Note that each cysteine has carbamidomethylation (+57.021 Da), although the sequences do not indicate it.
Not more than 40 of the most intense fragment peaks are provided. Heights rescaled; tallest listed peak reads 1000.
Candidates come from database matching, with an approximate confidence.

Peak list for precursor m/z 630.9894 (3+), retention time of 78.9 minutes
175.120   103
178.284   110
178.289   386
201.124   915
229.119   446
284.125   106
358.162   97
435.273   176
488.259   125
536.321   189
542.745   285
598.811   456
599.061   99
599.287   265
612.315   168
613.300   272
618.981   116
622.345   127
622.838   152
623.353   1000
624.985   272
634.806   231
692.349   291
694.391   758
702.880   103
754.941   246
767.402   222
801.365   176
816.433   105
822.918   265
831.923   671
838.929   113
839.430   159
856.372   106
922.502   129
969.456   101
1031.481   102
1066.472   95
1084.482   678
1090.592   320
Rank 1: DIEEDKAPADLASTFLR
Confidence: 0.99
Elemental formula: C82H131N21O30
Theoretical neutral mass: 1889.9371 Da
Precursor error: +4.9 ppm
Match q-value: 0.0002
Protein's organism: Escherichia coli
Order not fixed by the main ion series: D1-I2, D5-A7, P8-A9, F15-L16
Peak labels: 175.12 [y(1) +R]; 435.27 [y(3) +FL]; 536.32 [y(4) +T]; 623.35 [y(5) +S]; 694.39 [y(6) +A]; 922.50 [y(8) +DL]; 1090.59 [y(10) +PA]; 702.88 [y(13)^2 +DKA]; 767.40 [y(14)^2 +E]; 831.92 [y(15)^2 +E]; 229.12 [b(2) +DI]; 358.16 [b(3) +E]; 801.37 [b(7)]; 969.46 [b(9) +PA]; 1084.48 [b(10) +D]; 542.75 [b(10)^2]; 599.29 [b(11)^2 +L]; 634.81 [b(12)^2 +A]; 822.92 [y(15)-H2O^2]; 1066.47 [b(10)-H2O]; 201.12 [a(2)]; 624.99 [precursor-H2O^3]; 284.13 [int(PAD)]

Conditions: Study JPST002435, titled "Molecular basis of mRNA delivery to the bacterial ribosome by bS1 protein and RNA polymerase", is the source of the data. Sample organism: Escherichia coli. Experimental condition: fraction: peptide SEC fraction 9. The protease here was trypsin. Note that the data were acquired on Orbitrap Fusion Lumos with HCD fragmentation.